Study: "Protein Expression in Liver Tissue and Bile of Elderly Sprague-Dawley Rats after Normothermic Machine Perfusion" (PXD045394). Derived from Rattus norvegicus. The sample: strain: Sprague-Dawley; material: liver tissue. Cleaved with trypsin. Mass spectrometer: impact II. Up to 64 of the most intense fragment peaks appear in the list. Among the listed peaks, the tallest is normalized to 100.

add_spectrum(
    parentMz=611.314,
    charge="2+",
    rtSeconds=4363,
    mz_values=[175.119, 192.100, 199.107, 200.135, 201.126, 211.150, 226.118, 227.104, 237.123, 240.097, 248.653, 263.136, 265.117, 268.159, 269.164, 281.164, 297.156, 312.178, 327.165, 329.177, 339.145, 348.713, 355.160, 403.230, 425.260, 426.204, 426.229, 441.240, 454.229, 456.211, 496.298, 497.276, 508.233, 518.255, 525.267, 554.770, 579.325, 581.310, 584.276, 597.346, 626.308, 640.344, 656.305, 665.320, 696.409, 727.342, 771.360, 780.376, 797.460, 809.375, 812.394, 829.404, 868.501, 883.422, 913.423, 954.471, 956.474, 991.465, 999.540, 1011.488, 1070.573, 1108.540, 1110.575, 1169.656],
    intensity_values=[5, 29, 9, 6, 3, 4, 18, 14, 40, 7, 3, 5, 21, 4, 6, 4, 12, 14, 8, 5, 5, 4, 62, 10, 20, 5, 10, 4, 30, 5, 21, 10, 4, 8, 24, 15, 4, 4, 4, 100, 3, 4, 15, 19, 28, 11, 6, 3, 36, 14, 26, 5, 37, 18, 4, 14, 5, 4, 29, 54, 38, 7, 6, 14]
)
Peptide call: IPGAAFFDIDR, 0.99
Theoretical neutral mass: 1220.6190 Da
Matched intensity: 18%
Cleavages seen: 9 of 10
Protein match: 3-mercaptopyruvate sulfurtransferase (Mpst, P97532)
Taxon: Rattus norvegicus
Peaks accounted for:
* 175.119 = y1
* 403.230 = y3
* 518.255 = y4
* 554.770 = y10++
* 665.320 = y5
* 812.394 = y6
* 883.422 = y7
* 954.471 = y8
* 1011.488 = y9
* 1108.540 = y10